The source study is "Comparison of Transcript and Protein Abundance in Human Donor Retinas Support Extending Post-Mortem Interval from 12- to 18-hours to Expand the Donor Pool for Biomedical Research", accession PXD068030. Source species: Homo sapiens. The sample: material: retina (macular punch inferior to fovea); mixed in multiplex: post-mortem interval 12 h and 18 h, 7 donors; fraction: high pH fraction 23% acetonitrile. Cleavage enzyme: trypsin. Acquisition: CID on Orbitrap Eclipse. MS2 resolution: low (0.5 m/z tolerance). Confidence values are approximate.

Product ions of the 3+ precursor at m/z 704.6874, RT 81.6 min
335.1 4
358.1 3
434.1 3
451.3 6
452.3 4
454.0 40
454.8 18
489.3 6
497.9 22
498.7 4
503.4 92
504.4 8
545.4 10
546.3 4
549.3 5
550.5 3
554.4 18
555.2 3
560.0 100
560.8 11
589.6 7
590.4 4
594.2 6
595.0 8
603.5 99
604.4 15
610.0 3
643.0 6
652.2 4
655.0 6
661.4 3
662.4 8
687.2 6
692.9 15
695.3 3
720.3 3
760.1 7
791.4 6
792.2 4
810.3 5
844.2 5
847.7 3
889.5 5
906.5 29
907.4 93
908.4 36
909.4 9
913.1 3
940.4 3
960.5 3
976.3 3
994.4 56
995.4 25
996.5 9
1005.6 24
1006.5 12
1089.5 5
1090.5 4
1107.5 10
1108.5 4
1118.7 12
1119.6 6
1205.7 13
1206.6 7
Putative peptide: [+304.2071]-MIIEDVLSPDTC[+57.0215]VC[+57.0215]R (0.99)
Modifications: a TMTpro tag on the N-terminus, carbamidomethylation on C12 and carbamidomethylation on C14
Elemental formula: C82[13C]7H151N21[15N]2O29S3
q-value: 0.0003
Source protein: G-patch domain and KOW motifs-containing protein (GPKOW, Q92917)
Annotated peaks: 335.1 is y2, 434.1 is y3, 454.0 is y7^2 or b5^2, 497.9 is y8^2, 503.4 is b6^2, 545.4 is y9-H2O^2, 549.3 is b2, 554.4 is y9^2, 560.0 is b7^2, 594.2 is y4, 603.5 is b8^2, 661.4 is y11^2, 662.4 is b3, 695.3 is y5, 760.1 is b11^2, 810.3 is y6, 906.5 is b5, 907.4 is y7, 908.4 is y7+i, 960.5 is b14-H2O^2, 994.4 is y8, 995.4 is y8+i, 1005.6 is b6, 1006.5 is b6+i, 1089.5 is y9-H2O, 1107.5 is y9, 1108.5 is y9+i, 1118.7 is b7, 1119.6 is b7+i, 1205.7 is b8